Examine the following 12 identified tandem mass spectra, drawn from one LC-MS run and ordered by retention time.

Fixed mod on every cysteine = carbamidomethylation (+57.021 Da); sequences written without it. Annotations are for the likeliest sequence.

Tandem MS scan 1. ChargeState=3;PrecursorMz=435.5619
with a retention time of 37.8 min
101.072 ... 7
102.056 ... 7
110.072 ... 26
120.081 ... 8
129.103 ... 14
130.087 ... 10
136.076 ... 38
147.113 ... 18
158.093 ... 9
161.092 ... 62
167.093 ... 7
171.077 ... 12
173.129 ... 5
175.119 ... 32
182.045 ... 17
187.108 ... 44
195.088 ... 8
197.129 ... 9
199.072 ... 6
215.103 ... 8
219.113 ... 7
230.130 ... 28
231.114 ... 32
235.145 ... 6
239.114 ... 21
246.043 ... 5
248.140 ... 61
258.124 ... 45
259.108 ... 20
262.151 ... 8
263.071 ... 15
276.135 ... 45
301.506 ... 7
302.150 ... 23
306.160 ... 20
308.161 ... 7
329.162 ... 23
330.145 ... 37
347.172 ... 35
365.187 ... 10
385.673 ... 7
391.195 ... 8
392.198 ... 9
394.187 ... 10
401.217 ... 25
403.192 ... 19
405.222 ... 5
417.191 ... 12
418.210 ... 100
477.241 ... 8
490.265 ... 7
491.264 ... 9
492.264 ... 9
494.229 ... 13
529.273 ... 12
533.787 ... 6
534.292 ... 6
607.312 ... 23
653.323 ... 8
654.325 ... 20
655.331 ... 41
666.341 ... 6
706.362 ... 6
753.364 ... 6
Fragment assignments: y1 at 175.119, y3 at 401.217, y4 at 529.273, y5 at 666.341, y6 at 753.364, y8++ at 477.241, y9++ at 533.787, b2 at 239.114, y1-NH3 at 158.093, imm. Q at 101.072, imm. E at 102.056, imm. H at 110.072, y9++ iso1 at 534.292
Peptide: THLSLSHQPER
Estimated confidence: 90%
Precursor mass error: +0.4 ppm | Matched intensity: 15%

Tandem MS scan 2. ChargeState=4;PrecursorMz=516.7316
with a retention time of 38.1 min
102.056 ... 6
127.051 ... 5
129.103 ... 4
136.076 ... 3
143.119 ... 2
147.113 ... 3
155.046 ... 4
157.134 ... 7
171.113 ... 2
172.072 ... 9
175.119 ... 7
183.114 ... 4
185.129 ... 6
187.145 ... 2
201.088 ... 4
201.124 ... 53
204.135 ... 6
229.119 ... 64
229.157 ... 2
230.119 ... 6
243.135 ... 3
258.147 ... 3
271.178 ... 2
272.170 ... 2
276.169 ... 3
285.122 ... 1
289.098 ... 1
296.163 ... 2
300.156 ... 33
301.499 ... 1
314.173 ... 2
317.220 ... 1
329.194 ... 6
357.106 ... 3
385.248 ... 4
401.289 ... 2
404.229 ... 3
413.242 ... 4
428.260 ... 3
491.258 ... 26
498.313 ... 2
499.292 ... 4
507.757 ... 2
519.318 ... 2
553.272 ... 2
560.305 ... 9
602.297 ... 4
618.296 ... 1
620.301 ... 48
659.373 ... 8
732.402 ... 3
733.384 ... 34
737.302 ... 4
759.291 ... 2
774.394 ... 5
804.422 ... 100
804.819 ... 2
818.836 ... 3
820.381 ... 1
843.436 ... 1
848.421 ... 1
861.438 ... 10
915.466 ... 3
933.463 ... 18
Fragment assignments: y1 at 175.119, y2 at 272.170, y3 at 329.194, y4 at 428.260, y5++ at 296.163, y8 at 820.381, y10++ at 553.272, b7 at 759.291, b14++ at 737.302, b15++ at 818.836, imm. E at 102.056, imm. Y at 136.076
Peptide: GREEGDDAEERDGGYVGPR
Estimated confidence: 90%
Precursor mass error: +1.6 ppm | Matched intensity: 7%

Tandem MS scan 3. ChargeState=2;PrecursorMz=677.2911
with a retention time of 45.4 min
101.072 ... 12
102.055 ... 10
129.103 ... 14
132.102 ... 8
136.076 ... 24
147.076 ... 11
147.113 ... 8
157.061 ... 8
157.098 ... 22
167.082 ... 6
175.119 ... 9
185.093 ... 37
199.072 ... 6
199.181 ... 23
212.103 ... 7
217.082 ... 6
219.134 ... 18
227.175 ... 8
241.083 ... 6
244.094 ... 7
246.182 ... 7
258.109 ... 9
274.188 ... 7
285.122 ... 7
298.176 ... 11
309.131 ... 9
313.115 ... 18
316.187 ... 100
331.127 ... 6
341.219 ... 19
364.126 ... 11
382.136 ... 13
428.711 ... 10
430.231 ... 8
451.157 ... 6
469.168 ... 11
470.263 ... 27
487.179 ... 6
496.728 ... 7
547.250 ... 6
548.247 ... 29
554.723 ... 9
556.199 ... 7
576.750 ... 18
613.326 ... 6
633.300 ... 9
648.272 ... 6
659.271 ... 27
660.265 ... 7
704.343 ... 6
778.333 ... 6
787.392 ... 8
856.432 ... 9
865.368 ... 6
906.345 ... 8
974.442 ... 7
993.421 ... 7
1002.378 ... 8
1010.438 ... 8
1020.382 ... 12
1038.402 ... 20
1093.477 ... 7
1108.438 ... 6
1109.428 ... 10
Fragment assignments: y1 at 132.102, y2 at 219.134, y3 at 316.187, y4 at 430.231, b3 at 244.094, b4 at 331.127, b12 at 1038.402, y3-H2O at 298.176, y12-NH3 at 1093.477, b4-H2O at 313.115, b6-H2O at 487.179, b11-H2O at 906.345, b12-H2O at 1020.382, a1 at 102.055
Peptide: EGGSSSSSTGSNPSI
Estimated confidence: 90%
Precursor mass error: -1.1 ppm | Matched intensity: 30%

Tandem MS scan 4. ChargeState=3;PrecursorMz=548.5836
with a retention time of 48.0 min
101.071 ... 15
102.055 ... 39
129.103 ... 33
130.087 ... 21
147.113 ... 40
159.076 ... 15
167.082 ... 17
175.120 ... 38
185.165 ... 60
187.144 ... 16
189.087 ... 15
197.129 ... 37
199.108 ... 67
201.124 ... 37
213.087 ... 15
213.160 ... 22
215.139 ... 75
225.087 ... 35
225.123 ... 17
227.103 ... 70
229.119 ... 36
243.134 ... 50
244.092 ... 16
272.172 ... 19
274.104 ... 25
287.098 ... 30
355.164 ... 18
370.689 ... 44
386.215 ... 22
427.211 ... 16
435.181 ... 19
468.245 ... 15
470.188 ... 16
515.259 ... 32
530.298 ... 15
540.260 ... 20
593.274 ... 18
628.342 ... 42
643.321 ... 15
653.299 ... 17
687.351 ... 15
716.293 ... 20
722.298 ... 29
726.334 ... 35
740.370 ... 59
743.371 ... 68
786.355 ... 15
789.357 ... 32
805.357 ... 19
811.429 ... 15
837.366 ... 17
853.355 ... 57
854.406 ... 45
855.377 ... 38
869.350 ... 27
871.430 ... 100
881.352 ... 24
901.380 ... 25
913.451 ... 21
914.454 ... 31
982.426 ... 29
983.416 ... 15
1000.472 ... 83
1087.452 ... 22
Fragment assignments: y1 at 147.113, y7 at 786.355, y8 at 901.380, y10 at 1087.452, y14++ at 716.293, b2 at 213.160, y1-H2O at 129.103, y1-NH3 at 130.087, y2-NH3 at 201.124, b5-H2O at 468.245, a2 at 185.165, imm. E at 102.055
Peptide: VLTGDAGEDAECHAAK
Estimated confidence: 90%
Precursor mass error: +2.0 ppm | Matched intensity: 17%

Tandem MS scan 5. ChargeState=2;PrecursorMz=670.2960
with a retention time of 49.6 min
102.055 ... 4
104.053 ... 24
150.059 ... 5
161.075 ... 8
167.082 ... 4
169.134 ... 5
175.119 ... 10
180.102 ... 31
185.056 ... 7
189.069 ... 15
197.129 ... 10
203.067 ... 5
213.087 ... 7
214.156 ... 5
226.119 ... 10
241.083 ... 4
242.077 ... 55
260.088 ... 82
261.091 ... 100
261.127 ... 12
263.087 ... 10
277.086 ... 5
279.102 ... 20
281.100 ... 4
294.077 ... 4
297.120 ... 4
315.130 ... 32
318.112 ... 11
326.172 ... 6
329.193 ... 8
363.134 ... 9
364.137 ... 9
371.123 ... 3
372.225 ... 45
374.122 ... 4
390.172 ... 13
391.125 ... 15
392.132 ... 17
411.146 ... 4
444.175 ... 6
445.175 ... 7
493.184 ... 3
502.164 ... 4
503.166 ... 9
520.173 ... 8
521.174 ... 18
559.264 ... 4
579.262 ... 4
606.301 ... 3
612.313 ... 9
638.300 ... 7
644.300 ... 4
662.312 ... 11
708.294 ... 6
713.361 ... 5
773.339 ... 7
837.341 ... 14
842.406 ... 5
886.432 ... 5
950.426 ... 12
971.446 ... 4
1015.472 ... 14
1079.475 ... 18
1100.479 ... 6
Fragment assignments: y1 at 175.119, y4 at 579.262, y5 at 708.294, y6 at 837.341, y7 at 950.426, y8 at 1079.475, b2 at 261.127, b3 at 390.172, y5-CH4SO at 644.300, y6-CH4SO at 773.339, y7-CH4SO at 886.432, y8-CH4SO at 1015.472, b2-CH4SO at 197.129, b3-CH4SO at 326.172, prec-CH4SO++ at 638.300, imm. E at 102.055, imm. M at 104.053
Peptide: IM[+15.9949]ELEEM[+15.9949]QER
Estimated confidence: 90%
Precursor mass error: -1.6 ppm | Matched intensity: 21%

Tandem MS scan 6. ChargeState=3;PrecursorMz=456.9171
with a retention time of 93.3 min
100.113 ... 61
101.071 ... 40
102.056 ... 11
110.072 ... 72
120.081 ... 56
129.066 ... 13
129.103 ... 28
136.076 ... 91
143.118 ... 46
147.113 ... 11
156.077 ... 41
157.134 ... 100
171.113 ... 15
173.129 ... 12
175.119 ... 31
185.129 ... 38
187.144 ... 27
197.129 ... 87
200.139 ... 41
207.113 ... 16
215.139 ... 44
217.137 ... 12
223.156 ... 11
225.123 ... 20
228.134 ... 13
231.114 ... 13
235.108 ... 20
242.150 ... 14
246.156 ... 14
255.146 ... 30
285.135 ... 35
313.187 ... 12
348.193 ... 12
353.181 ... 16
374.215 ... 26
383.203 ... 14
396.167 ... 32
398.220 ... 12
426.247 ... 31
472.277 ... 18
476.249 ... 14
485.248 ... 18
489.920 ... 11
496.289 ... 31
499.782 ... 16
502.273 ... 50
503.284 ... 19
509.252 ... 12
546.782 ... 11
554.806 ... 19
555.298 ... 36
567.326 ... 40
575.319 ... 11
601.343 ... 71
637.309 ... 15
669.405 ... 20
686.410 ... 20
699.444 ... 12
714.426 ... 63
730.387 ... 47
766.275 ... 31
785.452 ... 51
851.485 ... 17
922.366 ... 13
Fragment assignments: y1 at 175.119, y2 at 246.156, y3 at 374.215, y4 at 502.273, y5 at 601.343, y6 at 714.426, y7 at 851.485, y7++ at 426.247, y8++ at 499.782, y4-NH3 at 485.248, y9-NH3++ at 555.298, b2-H2O at 225.123, b3-H2O at 353.181, b5-H2O at 637.309, a1 at 102.056, a2 at 215.139, int. FHI at 398.220, imm. Q at 101.071, imm. H at 110.072, imm. F at 120.081
Peptide: ELQFHIVQQAR
Estimated confidence: 99%
Precursor mass error: -1.1 ppm | Matched intensity: 35%

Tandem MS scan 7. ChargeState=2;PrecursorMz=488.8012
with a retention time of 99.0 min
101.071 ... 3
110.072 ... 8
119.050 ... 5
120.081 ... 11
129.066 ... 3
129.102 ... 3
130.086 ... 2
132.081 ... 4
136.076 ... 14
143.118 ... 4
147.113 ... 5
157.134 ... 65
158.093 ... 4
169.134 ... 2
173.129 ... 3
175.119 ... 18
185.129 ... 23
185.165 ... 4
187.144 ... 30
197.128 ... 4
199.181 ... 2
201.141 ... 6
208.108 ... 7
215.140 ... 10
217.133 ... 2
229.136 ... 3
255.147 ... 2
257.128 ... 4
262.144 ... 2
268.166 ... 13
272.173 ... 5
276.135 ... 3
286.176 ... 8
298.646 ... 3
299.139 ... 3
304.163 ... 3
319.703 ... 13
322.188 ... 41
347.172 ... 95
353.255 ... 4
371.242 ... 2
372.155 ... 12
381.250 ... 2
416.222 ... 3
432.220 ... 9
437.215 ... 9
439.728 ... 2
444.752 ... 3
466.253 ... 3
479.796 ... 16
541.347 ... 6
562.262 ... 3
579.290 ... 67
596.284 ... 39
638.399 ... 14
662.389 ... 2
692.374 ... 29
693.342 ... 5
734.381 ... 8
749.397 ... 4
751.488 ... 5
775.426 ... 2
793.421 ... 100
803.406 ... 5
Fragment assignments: y1 at 175.119, y2 at 272.173, y3 at 371.242, y5 at 541.347, y6 at 638.399, y6++ at 319.703, y7 at 751.488, y1-NH3 at 158.093, y2-NH3 at 255.147, b2-H2O at 208.108, a1 at 101.071, prec-H2O++ at 479.796
Peptide: QPLPGLVPR
Estimated confidence: 90%
Precursor mass error: +1.3 ppm | Matched intensity: 12%

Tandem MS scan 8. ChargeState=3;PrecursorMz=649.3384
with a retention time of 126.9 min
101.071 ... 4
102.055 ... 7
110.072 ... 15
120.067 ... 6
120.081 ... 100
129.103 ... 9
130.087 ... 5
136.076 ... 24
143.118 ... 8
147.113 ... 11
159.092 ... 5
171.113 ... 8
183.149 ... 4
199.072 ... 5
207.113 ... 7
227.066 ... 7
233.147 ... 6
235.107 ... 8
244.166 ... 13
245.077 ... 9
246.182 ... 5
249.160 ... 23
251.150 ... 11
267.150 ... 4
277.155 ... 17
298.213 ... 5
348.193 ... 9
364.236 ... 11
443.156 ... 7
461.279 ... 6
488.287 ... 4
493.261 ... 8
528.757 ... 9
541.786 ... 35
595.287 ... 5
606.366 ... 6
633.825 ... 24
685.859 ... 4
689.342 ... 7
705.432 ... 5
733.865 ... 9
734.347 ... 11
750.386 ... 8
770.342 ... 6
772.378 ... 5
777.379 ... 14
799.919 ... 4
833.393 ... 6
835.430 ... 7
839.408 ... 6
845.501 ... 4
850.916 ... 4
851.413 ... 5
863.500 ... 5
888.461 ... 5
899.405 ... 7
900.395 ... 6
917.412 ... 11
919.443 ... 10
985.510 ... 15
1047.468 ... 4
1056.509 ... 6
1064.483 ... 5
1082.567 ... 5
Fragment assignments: y1 at 147.113, y2 at 246.182, y13++ at 685.859, y14++ at 750.386, y15++ at 799.919, y16++ at 835.430, b2 at 277.155, b3 at 348.193, b16++ at 850.916, y1-H2O at 129.103, y1-NH3 at 130.087, a2 at 249.160, imm. Q at 101.071, imm. E at 102.055, imm. H at 110.072, imm. Y at 136.076, b16++ iso1 at 851.413
Peptide: IYAVEASSMAQHAEVLVK
Estimated confidence: 90%
Precursor mass error: -2.3 ppm | Matched intensity: 25%
Probable second peptide in the scan: LHIIEVGTPPTGNQPFPK/3 at m/z 649.02, with y2 at 244.166, b2 at 251.150, b3 at 364.236, y4 at 488.287, b5 at 606.366, b6 at 705.432, b8 at 863.500, y8 at 888.461, y9 at 985.510, y10 at 1082.567

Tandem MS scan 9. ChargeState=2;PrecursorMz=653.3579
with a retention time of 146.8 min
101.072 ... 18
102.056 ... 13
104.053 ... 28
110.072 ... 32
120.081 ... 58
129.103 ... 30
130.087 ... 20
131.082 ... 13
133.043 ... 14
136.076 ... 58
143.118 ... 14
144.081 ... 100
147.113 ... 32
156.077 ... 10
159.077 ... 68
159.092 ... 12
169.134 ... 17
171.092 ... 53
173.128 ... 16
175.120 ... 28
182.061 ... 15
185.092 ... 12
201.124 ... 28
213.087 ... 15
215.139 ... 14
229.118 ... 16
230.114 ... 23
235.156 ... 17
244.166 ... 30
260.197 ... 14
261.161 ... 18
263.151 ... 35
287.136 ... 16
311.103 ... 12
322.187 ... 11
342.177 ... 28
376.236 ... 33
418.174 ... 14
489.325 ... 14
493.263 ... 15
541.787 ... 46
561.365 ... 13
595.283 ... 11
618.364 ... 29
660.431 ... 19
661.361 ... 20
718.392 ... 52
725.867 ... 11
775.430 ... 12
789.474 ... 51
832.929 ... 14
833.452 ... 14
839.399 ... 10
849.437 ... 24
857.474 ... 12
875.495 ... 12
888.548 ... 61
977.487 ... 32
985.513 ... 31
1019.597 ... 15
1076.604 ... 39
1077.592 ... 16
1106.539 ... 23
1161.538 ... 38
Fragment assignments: y1 at 147.113, y2 at 260.197, y5 at 561.365, y6 at 660.431, y7 at 789.474, y8 at 888.548, y10 at 1076.604, b2 at 159.077, b3 at 230.114, b4 at 287.136, b5 at 418.174, y1-H2O at 129.103, y1-NH3 at 130.087, a2 at 131.082, imm. E at 102.056, imm. M at 104.053
Peptide: TGAGMVEVTSLLK
Estimated confidence: 99%
Precursor mass error: +0.2 ppm | Matched intensity: 28%

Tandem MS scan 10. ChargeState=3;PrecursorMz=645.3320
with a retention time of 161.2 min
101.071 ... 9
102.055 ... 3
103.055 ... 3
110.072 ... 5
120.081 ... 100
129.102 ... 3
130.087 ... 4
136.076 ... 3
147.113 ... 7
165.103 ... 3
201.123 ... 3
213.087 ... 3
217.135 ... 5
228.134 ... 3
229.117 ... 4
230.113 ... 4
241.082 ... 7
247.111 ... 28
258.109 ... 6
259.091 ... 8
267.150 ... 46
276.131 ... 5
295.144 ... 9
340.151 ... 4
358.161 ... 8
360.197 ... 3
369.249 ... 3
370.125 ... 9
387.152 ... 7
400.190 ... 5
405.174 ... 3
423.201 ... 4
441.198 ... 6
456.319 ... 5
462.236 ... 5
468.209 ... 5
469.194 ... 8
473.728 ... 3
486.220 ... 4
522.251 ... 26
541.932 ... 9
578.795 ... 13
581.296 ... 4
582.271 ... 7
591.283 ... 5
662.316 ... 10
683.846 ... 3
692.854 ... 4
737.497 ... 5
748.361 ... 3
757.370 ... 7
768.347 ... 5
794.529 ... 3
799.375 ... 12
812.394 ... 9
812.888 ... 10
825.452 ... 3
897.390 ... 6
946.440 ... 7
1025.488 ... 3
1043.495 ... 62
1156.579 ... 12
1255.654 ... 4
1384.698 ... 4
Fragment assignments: y1 at 147.113, y4 at 456.319, y7 at 737.497, y7++ at 369.249, y8 at 794.529, y1-H2O at 129.102, y1-NH3 at 130.087, b3-H2O at 387.152, a2 at 217.135, imm. Q at 101.071, imm. E at 102.055, imm. F at 120.081
Peptide: MLCTQEETFGPLAPVIK
Estimated confidence: 90%
Precursor mass error: +2.7 ppm | Matched intensity: 26%
Probable second peptide in the scan: FFQEEVLPFHAEWEK/3 at m/z 645.98, with b2 at 295.144, b3 at 423.201, y3 at 462.236, y5 at 662.316, y6 at 799.375, y7 at 946.440, y8 at 1043.495, y9 at 1156.579, y10 at 1255.654, y11 at 1384.698

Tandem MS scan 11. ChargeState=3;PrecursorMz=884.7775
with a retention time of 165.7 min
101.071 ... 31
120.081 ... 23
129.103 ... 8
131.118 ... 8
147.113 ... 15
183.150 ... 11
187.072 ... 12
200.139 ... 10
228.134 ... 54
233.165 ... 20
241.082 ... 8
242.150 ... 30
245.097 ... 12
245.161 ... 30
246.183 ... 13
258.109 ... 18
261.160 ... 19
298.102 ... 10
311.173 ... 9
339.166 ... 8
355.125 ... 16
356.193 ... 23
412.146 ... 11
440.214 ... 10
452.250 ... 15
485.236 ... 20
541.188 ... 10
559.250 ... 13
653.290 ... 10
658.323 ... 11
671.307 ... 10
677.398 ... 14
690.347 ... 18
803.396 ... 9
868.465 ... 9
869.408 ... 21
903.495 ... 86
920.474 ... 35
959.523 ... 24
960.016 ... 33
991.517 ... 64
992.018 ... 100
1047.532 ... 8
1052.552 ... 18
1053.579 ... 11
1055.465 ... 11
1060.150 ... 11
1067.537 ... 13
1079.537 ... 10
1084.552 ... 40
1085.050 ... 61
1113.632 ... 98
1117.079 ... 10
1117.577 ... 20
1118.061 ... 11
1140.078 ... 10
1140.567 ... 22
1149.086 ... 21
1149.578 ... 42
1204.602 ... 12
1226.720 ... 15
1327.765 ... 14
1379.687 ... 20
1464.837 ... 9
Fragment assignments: y1 at 147.113, y2 at 246.183, y6 at 677.398, y8 at 903.495, y8++ at 452.250, y10 at 1113.632, y11 at 1226.720, y12 at 1327.765, y13 at 1464.837, y17++ at 991.517, y19++ at 1084.552, b3 at 228.134, b4 at 356.193, b5 at 485.236, b7 at 671.307, y1-H2O at 129.103, y17-CH4SO++ at 959.523, y18-NH3++ at 1047.532, y19-CH4SO++ at 1052.552, y20-H2O++ at 1140.078, y20-NH3++ at 1140.567, b4-NH3 at 339.166, b7-H2O at 653.290, a3 at 200.139, int. EG at 187.072, int. LQ at 242.150, int. PM[+15.9949] at 245.097, int. QE at 258.109, int. PEGFQ at 559.250, int. PEGFQV at 658.323, imm. Q at 101.071, imm. F at 120.081, y17++ iso1 at 992.018, y19++ iso1 at 1085.050
Peptide: GGLQEGEPM[+15.9949]ICHTLPLPEGFQVVK
Estimated confidence: 99%
Precursor mass error: +0.7 ppm | Matched intensity: 66%

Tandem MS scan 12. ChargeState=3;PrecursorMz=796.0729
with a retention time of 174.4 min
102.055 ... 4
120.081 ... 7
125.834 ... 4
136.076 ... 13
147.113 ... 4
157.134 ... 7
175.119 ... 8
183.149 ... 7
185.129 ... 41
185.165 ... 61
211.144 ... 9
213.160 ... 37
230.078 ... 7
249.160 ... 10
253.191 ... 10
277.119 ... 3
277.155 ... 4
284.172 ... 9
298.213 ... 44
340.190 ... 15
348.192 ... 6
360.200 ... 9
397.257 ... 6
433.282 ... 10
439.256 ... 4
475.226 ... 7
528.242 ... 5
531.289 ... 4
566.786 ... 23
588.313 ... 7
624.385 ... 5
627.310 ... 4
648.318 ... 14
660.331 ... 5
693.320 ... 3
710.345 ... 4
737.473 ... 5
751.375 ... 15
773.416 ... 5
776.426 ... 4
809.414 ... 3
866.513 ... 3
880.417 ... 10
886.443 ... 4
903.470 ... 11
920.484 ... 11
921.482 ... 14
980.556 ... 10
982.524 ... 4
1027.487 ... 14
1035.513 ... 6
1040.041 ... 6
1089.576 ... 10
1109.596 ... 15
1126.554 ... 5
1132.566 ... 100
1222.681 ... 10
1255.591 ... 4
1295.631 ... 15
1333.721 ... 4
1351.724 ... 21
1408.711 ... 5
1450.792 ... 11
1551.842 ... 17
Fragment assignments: y1 at 175.119, y3 at 360.200, y4 at 475.226, y5 at 588.313, y6 at 751.375, y7 at 880.417, y8 at 1027.487, y9 at 1126.554, y10 at 1255.591, b8 at 921.482, b8-H2O at 903.470, b14-H2O++ at 809.414, imm. E at 102.055, imm. F at 120.081, imm. Y at 136.076
Peptide: QQLHDISVPLEVFEYIDQGR
Estimated confidence: 99%
Precursor mass error: +0.2 ppm | Matched intensity: 17%

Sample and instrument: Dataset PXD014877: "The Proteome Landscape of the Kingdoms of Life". Experimental condition: organism: Gallus gallus; fraction: high-pH fraction 7. Digestion enzyme: trypsin. Spectra from Q Exactive, fragmentation method HCD.